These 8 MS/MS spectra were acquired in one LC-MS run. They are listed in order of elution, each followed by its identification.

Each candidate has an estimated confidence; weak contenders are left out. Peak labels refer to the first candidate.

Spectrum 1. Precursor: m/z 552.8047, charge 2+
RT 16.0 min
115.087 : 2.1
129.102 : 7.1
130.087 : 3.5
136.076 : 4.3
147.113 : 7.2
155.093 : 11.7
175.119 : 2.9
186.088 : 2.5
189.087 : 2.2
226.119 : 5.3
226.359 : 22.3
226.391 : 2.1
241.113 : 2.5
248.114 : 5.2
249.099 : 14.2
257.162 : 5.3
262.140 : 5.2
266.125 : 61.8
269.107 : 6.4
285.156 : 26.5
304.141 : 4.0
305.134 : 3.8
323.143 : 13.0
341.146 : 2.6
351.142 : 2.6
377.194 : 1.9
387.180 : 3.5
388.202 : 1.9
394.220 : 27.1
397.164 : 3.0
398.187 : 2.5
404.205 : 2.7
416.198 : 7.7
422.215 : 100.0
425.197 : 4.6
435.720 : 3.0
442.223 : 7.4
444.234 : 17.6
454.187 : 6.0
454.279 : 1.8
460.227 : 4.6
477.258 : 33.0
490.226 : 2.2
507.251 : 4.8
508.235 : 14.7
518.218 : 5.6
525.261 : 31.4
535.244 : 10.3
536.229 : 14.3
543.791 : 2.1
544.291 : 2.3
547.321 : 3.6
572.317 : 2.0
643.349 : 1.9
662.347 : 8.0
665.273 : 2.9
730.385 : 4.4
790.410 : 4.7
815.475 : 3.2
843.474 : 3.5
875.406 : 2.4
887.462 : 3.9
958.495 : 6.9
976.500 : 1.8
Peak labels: y1-H2O 129.10; y1-NH3 130.09; y1 147.11; y2 262.14; prec-NH3^2 544.29; b5 572.32; b6 643.35; b7 730.39; a8 815.48; b8 843.47; b9 958.50
Proposed peptides:
#1 RNSLTASLDK (confidence 90%)
Monoisotopic mass: 1103.5935 Da
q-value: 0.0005
Protein's organism: Homo sapiens
Likely interfering peptide: ESPQDSAITR/2 at m/z 552.27, with y1 175.12; y5 547.32; y6 662.35; y7 790.41; y8 887.46

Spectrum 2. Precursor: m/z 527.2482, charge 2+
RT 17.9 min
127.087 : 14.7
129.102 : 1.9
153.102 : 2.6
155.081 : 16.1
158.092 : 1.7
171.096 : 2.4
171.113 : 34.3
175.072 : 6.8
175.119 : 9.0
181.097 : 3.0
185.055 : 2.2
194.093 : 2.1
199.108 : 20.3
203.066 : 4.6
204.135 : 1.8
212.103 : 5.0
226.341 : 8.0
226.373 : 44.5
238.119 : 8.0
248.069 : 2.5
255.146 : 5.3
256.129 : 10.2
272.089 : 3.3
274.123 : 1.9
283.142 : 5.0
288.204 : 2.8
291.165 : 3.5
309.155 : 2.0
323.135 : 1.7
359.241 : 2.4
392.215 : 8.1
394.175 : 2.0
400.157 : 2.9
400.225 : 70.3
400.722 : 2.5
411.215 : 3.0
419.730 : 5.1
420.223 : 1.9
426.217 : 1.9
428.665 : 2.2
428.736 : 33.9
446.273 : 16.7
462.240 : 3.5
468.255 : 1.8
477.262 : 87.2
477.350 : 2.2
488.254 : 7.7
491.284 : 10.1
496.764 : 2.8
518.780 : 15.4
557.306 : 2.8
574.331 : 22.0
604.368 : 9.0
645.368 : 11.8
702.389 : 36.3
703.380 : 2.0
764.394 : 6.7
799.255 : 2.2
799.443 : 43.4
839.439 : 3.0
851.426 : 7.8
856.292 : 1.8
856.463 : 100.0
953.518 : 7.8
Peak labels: y1-H2O 129.10; a2 175.07; b2-H2O 185.06; b2 203.07; y2 204.14; b3-H2O 272.09; y3 291.17; y4 392.22; y8^2 426.22; y5 491.28; y6 604.37; y7 764.39; y8 851.43
Proposed peptides:
#1 DSSC(+57.02)IVTSGK (confidence 90%)
Monoisotopic mass: 1052.4808 Da
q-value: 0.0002
Protein's organism: Homo sapiens
Likely interfering peptide: TPGPGAQSALR/2 at m/z 527.78, with y1 175.12; b2 199.11; b3 256.13; y2 288.20; y3 359.24; y4 446.27; y5 574.33; y6 645.37; y7 702.39; y8 799.44; y9 856.46; y10 953.52

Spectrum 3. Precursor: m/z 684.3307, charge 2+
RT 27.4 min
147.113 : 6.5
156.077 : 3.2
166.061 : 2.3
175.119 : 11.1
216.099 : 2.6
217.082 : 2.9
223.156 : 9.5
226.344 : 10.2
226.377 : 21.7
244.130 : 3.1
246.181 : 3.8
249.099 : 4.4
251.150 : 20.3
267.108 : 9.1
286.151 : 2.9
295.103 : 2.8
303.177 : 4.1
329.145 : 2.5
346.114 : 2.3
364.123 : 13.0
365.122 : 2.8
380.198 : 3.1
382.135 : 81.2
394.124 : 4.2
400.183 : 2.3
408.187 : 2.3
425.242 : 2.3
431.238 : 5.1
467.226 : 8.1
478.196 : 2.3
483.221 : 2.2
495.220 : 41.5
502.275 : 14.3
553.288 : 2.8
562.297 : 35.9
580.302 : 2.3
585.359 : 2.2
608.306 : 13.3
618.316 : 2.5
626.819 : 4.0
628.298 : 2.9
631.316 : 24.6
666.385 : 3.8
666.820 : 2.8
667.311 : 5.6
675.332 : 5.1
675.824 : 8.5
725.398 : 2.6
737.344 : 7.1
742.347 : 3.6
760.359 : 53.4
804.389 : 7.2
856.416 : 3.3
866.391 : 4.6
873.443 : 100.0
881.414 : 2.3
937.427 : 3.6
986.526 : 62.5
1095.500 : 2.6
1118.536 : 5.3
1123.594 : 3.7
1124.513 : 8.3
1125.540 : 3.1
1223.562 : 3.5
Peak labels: y1 175.12; a2 217.08; internal-HL-CO 223.16; internal-EH-H2O 249.10; internal-HL 251.15; internal-EH 267.11; y2-NH3 286.15; y2 303.18; internal-EAQ 329.15; b3-H2O 364.12; b3 382.14; y3 431.24; a4 467.23; b4 495.22; y4 502.28; y9-H2O^2 553.29; y9^2 562.30; b5 608.31; y10^2 626.82; y5 631.32; prec-H2O^2 675.33; prec-NH3^2 675.82; b6 737.34; y6-H2O 742.35; y6 760.36; y7-NH3 856.42; b7 866.39; y7 873.44; b8 937.43; y8 986.53; y9 1123.59
Proposed peptides:
#1 DEHLLEEAQQR (confidence 99%)
Monoisotopic mass: 1366.6477 Da
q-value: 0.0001
Protein's organism: Homo sapiens

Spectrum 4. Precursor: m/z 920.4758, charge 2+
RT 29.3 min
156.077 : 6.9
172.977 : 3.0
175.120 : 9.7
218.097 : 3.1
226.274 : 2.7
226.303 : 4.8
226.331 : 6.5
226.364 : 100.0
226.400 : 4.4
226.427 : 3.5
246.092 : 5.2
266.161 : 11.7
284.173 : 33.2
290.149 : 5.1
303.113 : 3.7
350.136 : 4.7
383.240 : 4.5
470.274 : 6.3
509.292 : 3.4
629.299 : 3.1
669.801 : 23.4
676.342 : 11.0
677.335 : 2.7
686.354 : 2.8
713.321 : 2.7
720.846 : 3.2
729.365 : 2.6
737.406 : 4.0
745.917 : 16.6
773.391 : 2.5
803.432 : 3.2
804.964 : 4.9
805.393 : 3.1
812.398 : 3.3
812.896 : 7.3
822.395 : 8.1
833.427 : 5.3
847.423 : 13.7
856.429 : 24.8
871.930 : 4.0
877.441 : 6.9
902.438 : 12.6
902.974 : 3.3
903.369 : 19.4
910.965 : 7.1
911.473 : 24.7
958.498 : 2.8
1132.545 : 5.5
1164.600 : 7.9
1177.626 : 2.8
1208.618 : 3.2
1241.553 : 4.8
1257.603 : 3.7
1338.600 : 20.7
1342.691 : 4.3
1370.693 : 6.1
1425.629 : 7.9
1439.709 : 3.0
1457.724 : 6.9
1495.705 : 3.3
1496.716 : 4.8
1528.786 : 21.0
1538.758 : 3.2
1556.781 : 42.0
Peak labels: y2-H2O 266.16; y2 284.17; b3 350.14; y3 383.24; y4 470.27; b13^2 629.30; b6 676.34; b14-NH3^2 677.34; b15-NH3^2 720.85; b15^2 729.37; y15-NH3^2 737.41; y15^2 745.92; b7 773.39; y16^2 803.43; b8-H2O 812.40; b17^2 847.42; prec-H2O^2 911.47; y12 1164.60; b13 1257.60; a14 1342.69; b14 1370.69; b15-H2O 1439.71; b15 1457.72; a16 1528.79; b16-H2O 1538.76; b16 1556.78
Proposed peptides:
#1 SFDLGRPGGAGQNISVHK (confidence 99%)
Monoisotopic mass: 1838.9387 Da
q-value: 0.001
Protein's organism: Homo sapiens

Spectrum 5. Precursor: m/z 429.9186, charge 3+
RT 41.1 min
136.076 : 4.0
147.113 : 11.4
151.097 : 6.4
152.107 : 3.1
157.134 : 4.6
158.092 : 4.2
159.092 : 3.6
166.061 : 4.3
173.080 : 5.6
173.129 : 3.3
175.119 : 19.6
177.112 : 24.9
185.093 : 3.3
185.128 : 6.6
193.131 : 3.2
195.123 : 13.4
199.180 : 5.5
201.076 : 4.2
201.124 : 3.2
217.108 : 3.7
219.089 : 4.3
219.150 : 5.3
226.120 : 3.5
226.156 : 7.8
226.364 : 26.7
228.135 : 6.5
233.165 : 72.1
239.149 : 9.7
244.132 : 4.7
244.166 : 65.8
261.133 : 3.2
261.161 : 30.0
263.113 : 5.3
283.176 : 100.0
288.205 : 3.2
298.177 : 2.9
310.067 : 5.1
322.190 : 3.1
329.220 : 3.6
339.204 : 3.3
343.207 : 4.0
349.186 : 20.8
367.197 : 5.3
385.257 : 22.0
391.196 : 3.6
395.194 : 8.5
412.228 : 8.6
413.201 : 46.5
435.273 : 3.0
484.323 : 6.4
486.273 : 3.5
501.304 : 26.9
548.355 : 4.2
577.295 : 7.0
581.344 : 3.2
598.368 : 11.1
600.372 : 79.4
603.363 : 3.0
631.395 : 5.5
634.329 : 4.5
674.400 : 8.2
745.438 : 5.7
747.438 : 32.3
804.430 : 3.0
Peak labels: y1-NH3 158.09; y1 175.12; y3^2 193.13; y2 288.21; y3 385.26; b3 391.20; y4 484.32; b5 577.30; y5-NH3 581.34; y5 598.37; b7 804.43
Proposed peptides:
#1 FKDSVINVPLR (confidence 90%)
Monoisotopic mass: 1286.7347 Da
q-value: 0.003
Protein's organism: Homo sapiens

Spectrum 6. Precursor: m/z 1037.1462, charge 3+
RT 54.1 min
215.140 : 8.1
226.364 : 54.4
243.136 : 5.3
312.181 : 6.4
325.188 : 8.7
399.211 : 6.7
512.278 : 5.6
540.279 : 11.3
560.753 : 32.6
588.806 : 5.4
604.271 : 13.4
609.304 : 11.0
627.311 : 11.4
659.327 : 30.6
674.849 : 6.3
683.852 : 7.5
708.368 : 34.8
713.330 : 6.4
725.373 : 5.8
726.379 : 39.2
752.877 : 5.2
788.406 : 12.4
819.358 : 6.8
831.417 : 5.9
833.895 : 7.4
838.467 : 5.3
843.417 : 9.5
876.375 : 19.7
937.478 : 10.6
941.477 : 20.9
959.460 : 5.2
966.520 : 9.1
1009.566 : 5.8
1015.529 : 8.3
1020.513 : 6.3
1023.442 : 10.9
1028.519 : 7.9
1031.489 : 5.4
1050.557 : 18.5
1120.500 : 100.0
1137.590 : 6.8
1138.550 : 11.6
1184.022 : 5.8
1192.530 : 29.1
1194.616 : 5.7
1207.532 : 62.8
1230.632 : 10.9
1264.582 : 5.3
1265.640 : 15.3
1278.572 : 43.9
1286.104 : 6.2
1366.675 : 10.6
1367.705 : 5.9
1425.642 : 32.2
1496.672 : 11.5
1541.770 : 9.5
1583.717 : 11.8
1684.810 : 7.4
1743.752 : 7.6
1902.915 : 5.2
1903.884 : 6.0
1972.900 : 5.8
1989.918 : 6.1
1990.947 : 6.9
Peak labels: b2 215.14; y2 312.18; internal-PNI 325.19; y3 399.21; b5 540.28; y9^2 560.75; b12-H2O^2 588.81; y10^2 604.27; b6-H2O 609.30; b6 627.31; y5 659.33; b14-H2O^2 674.85; b14^2 683.85; b7-H2O 708.37; y12^2 713.33; b7 726.38; y6 819.36; b17-H2O^2 833.90; y7 876.38; b9 937.48; y8 1023.44; b10 1050.56; y9 1120.50; b11 1137.59; y22-NH3^2 1184.02; y22^2 1192.53; b12 1194.62; y10 1207.53; b13 1265.64; y11 1278.57; y12 1425.64; y13 1496.67; y14 1583.72; b17 1684.81; y15 1743.75; b19 1902.92; b20-NH3 1972.90; b20 1989.92
Proposed peptides:
#1 TLSTHSVPNISGATC(+57.02)SAFASPFGC(+57.02)PYSHR (confidence 99%)
Monoisotopic mass: 3108.4182 Da
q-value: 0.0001
Protein's organism: Homo sapiens

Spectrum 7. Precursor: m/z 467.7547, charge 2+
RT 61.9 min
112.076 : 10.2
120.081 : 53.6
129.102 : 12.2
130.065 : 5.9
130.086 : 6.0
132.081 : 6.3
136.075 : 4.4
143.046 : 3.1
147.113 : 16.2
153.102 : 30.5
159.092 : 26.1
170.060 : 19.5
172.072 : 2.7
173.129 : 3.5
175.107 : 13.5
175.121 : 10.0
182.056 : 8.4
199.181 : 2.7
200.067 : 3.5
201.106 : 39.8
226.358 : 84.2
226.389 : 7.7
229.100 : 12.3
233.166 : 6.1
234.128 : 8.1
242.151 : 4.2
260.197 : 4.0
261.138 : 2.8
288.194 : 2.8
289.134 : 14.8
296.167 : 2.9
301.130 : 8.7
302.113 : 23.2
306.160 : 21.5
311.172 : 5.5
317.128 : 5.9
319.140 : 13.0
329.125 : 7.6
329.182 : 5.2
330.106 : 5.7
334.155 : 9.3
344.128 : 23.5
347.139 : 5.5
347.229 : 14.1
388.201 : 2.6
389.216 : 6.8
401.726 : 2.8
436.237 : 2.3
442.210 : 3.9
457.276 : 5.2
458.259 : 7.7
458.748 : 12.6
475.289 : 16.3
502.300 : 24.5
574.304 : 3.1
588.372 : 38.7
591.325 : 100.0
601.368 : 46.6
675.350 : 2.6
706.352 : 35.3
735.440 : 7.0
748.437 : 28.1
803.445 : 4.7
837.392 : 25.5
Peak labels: y1-H2O 129.10; y1-NH3 130.09; y1 147.11; y2 260.20; a3 319.14; b3-H2O 329.13; b3 347.14; y3 347.23; b4-H2O 442.21; y4-H2O 457.28; y4-NH3 458.26; prec-H2O^2 458.75; y4 475.29; y5 588.37
Proposed peptides:
#1 C(+57.02)SVLQSLK (confidence 99%)
Monoisotopic mass: 933.4954 Da
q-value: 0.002
Protein's organism: Homo sapiens

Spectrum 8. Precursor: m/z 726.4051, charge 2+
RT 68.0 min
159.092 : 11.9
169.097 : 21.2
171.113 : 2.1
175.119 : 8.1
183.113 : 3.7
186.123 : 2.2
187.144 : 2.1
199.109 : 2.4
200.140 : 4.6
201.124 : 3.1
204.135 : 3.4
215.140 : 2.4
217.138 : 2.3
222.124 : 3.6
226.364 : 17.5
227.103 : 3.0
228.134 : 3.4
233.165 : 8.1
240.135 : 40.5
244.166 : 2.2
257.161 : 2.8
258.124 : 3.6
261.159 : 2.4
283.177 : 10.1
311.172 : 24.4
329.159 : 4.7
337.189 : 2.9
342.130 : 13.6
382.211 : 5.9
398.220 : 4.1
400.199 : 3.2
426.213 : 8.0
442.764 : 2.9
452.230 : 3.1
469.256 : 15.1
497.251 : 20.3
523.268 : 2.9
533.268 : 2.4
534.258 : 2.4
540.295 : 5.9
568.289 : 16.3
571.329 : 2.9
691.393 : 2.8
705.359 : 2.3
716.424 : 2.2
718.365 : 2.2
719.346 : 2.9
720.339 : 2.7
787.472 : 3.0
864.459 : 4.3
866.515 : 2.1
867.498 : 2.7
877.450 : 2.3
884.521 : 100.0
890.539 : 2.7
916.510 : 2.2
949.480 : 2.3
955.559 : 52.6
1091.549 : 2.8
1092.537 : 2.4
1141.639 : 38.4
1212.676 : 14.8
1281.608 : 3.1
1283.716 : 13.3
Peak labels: imm. W 159.09; b2 169.10; y1 175.12; b3-H2O 222.12; b3 240.14; internal-AW 258.12; a4 283.18; b4 311.17; internal-AAW 329.16; internal-AAWA 400.20; internal-PAAW 426.21; y8^2 442.76; a5 469.26; b5 497.25; a6 540.30; b6 568.29; y10^2 571.33; y6 716.42; b8-H2O 718.37; y7 787.47; y8-H2O 866.52; y8-NH3 867.50; y8 884.52; y9 955.56; y10 1141.64; y11 1212.68; y12 1283.72
Proposed peptides:
#1 APAAWAPASVLLER (confidence 99%)
Monoisotopic mass: 1450.7932 Da
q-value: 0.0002
Protein's organism: Homo sapiens

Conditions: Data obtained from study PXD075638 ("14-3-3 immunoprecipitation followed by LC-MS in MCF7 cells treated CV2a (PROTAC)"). Sampled organism(s): Homo sapiens. The sample: strain: MCF7; material: cells; extract: pan-14-3-3 immunoprecipitation. Peptides were generated by digestion with trypsin. Acquisition details: instrument Orbitrap Exploris 480, fragmentation HCD.